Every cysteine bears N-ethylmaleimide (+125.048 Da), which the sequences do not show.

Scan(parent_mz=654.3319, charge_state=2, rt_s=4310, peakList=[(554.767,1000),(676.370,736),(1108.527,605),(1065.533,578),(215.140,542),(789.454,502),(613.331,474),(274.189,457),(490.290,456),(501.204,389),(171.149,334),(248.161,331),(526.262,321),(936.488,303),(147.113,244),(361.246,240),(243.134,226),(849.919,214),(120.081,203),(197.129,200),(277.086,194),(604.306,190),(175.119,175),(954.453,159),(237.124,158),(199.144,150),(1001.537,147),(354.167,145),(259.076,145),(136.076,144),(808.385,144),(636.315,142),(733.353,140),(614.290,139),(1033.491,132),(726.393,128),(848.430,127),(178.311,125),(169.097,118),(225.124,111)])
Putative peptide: EIEM(ox)LWELTK [0.99]
Modified residues: oxidation on M4
Mass error: +1.0 ppm
Bonds covered: 8 of 9
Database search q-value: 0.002
Measured neutral mass: 1306.649 Da
Fragment annotation: [(676.37, "y5"), (1065.53, "y8"), (215.14, "a2"), (789.45, "y6"), (490.29, "y4"), (501.20, "b4-H2O"), (248.16, "y2"), (936.49, "y7"), (147.11, "y1"), (361.25, "y3"), (243.13, "b2"), (277.09, "EM(ox) internal"), (1001.54, "y8-CH4SO"), (354.17, "b3-H2O"), (259.08, "EM(ox)-H2O internal"), (614.29, "b5-H2O"), (225.12, "b2-H2O")]

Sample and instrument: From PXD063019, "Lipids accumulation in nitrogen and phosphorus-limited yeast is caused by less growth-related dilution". The study's record names Yarrowia lipolytica and Rhodotorula toruloides. Protein digestion was performed with trypsin. Fragmentation by HCD.